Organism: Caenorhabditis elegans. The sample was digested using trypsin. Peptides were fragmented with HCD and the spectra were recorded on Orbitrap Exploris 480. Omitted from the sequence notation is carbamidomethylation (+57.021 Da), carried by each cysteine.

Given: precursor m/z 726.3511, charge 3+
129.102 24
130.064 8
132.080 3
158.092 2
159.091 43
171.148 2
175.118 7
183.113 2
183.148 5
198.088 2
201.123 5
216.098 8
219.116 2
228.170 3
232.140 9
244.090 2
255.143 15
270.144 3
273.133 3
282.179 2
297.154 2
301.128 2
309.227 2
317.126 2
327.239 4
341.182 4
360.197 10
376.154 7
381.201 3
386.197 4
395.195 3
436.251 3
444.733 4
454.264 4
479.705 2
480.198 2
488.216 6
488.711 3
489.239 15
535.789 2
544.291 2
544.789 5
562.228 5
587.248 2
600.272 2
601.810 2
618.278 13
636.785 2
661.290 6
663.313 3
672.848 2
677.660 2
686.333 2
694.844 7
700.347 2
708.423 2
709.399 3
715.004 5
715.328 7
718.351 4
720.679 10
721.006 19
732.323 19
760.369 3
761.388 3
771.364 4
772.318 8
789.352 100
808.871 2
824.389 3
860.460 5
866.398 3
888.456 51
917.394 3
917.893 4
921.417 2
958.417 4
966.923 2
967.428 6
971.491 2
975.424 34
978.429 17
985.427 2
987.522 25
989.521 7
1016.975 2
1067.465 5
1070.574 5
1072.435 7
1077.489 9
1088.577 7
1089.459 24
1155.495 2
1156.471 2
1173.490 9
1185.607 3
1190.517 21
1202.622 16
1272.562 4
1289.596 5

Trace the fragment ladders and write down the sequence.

The precursor appears at m/z 726.3511 with charge 3+; its neutral mass is 2176.031 Da.

Take water plus a proton (19.018) as the start and read the y series from the C-terminus:
y1 175.118: +156.100 = R
y2 232.140: +57.022 = G
y3 360.197: +128.057 = Q
y4 489.239: +129.042 = E
y5 618.278: +129.039 = E
y6 732.323: +114.045 = N
y7 789.352: +57.029 = G
y8 975.424: +186.072 = W
y9 1089.459: +114.035 = N
y10 1190.517: +101.058 = T
y11 1289.596: +99.079 = V
MH+ minus the last y ion: 887.44 = a stretch that the mass alone does not identify

Start at 1.007 (a proton) and follow the b series from the N-terminus:
b2 228.170: +227.163 = possibly K + V (order not shown)
b3 327.239: +99.069 = V
b5 544.291: +217.052 = possibly C(+57.02) + G (order not shown)
b7 718.351: +174.060 = a mass that would fit S + S
b9 888.456: +170.105 = possibly A + V, or G + L/I (order not shown)
b10 987.522: +99.066 = V
b11 1088.577: +101.055 = T
b12 1202.622: +114.045 = N

What the steps support is {227.163}V{217.052}{174.060}{170.105}VTNWGNEEQGR; they leave the rest open.

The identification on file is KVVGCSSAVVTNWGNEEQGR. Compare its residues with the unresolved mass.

Gap 227.163 -> KV (227.163)
Gap 217.052 -> GC(+57.02) (217.052)
Gap 174.060 -> SS (174.064)
Gap 170.105 -> AV (170.106)
Calculated mass 2176.033 Da; observed 2176.031 Da.

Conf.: 0.99
Peaks accounted for: 158.092 is y1-NH3, 159.091 is imm(W), 175.118 is y1, 183.113 is int. VT-H2O, 198.088 is int. TN-H2O, 201.123 is int. VT, 216.098 is int. TN, 228.170 is b2, 232.140 is y2, 244.090 is int. NE, 301.128 is y5-NH3++, 309.227 is b3-H2O, 317.126 is int. VGC, 327.239 is b3, 360.197 is y3, 386.197 is b8-H2O++, 395.195 is b8++, 444.733 is b9++, 479.705 is y8-NH3++, 488.216 is y8++, 489.239 is y4, 535.789 is b11-H2O++, 544.291 is b5, 544.789 is b11++, 587.248 is y10-NH3++, 600.272 is y5-H2O, 601.810 is b12++, 618.278 is y5, 636.785 is y11-NH3++, 686.333 is b13-NH3++, 694.844 is b13++, 700.347 is b7-H2O, 718.351 is b7, 720.679 is precursor-NH3+++, 732.323 is y6, 772.318 is y7-NH3, 789.352 is y7, 808.871 is y15-NH3++, 860.460 is a9, 888.456 is b9, 917.394 is y17-NH3++, 917.893 is y17-NH3++ M+1, 966.923 is y18-NH3++, 975.424 is y8, 987.522 is b10, 1070.574 is b11-H2O, 1072.435 is y9-NH3, 1088.577 is b11, 1089.459 is y9, 1173.490 is y10-NH3, 1185.607 is b12-NH3, 1190.517 is y10, 1202.622 is b12, 1272.562 is y11-NH3, 1289.596 is y11